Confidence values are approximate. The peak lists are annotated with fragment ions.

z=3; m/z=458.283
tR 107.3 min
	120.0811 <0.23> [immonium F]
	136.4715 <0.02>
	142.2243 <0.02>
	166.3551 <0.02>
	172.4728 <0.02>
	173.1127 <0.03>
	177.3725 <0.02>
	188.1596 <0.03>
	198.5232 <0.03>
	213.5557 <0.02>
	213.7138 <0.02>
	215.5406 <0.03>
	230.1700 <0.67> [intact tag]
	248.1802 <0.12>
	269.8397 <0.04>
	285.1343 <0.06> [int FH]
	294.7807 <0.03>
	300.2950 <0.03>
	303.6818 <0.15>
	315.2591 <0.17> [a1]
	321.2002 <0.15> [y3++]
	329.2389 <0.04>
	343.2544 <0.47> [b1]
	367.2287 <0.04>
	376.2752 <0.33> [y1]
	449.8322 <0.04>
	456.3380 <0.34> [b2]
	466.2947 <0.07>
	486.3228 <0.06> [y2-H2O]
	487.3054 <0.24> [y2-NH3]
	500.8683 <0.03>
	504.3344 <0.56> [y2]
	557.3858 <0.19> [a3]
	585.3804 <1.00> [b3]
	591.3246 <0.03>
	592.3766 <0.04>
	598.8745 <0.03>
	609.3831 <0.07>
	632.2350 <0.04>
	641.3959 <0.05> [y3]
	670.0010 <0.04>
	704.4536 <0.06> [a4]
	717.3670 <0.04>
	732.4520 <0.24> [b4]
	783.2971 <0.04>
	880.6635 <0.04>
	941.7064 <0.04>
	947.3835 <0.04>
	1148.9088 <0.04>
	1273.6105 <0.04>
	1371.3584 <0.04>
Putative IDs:
  [TMT6plex]-ILEFHQK[TMT6plex]	very high, 99%
Mods: a TMT 6/10/11-plex tag on the N-terminus and a TMT 6/10/11-plex tag on K7
Elemental formula: C59[13C]8H107N13[15N]2O15
Calculated mass: 1371.8280 Da
Cleavages seen: 6 of 6
Neutral mass: 1371.827 Da
Residues the ladder does not order: none

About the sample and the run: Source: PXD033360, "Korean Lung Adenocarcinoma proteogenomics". Source species: Homo sapiens. Sample conditions: material: lung tissue; clinical group: never-smoker lung adenocarcinoma without EGFR or ALK alteration; extract: tryptic peptides, high-pH reversed-phase fraction, global proteome; fraction: 12. The peptides result from digestion with trypsin. The instrument in this experiment was Q Exactive; ions were fragmented by HCD.